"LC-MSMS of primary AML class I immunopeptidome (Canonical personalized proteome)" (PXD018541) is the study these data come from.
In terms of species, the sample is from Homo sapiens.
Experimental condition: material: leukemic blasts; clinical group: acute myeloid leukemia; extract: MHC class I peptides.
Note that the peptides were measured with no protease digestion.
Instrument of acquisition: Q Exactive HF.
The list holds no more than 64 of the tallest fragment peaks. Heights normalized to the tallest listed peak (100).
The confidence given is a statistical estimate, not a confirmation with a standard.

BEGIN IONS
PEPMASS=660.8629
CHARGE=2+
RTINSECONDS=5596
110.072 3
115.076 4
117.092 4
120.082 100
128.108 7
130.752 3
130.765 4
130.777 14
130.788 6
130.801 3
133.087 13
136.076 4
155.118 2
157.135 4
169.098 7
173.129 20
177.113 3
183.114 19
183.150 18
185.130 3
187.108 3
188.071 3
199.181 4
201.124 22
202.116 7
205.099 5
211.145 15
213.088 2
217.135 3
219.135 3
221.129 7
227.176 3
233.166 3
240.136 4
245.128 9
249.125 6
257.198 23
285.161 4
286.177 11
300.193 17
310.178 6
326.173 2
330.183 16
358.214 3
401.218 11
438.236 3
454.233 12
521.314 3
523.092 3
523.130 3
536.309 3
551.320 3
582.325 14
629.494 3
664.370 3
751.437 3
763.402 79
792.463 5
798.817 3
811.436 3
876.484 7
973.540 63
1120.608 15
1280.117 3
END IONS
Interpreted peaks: {"120.08": "immonium F", "136.08": "immonium Y", "173.13": "a2", "183.11": "b2-H2O", "183.15": "internal-PI-CO", "201.12": "b2", "211.15": "internal-PI", "213.09": "internal-PD", "217.14": "internal-FP-CO", "221.13": "internal-TF-CO", "245.13": "internal-FP", "249.13": "internal-TF", "310.18": "y2", "326.17": "internal-IPD", "330.18": "b3-H2O", "358.21": "internal-FPI", "438.24": "y3", "454.23": "internal-PDLQ", "536.31": "internal-PIPDL", "551.32": "y4", "582.33": "internal-PDLQK", "664.37": "internal-PIPDLQ", "763.40": "y6", "876.48": "y7", "973.54": "y8", "1120.61": "y9"}
Rank 1: VTFPIPDLQKY 0.99
Mods: none | Formula: C64H97N13O17 | Monoisotopic mass: 1319.7125 Da | Error: -1.0 ppm | Cleavages seen: 7 of 10 | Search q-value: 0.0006 | Source protein: Insulin-degrading enzyme (IDE, P14735) | Residues: 315-325 | Protein's organism: Homo sapiens | Order not shown by the fragments: V1-T2, P6-D7, K10-Y11